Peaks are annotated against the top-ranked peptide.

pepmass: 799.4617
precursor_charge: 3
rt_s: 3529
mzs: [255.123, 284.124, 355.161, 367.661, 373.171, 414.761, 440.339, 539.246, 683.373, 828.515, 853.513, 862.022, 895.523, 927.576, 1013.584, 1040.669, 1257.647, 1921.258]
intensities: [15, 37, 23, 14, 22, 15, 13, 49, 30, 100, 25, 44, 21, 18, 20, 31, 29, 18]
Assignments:
y_7 828.515
y_7 2+ 414.761
y_8 +V 927.576
y_9 +L 1040.669
y_15 2+ 862.022
b_4 373.171
b_12 1257.647
y_15-NH3 2+ 853.513
b_3-H2O 284.124
b_4-H2O 355.161
int PTKEQV 683.373
Candidates: {"[Acetyl]-ASTATTVPTKEQVLVPETLLKK": "highly likely"}
Modified residues: acetylation on the N-terminus
Elemental formula: C107H186N26O35
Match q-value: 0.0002
Protein: Ribosomal protein L30 ferredoxin-like fold domain-containing protein (ASPBRDRAFT_24561, A0A1L9UYV3)
Species: Aspergillus brasiliensis
Stretches of unproven order: A1-A4, T5-V7, P8-Q12, P16-K22

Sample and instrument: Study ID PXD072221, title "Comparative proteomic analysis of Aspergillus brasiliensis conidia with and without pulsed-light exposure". Origin (species): Aspergillus brasiliensis CBS 101740. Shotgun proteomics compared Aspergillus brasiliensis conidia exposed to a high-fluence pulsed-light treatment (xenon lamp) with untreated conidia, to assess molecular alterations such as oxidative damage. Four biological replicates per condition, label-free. Recorded for this sample: strain: CBS 101740; material: conidia; treatment: pulsed light; dose: 1.24 J/cm2. Digestion was done with trypsin. Instrument: Q Exactive HF.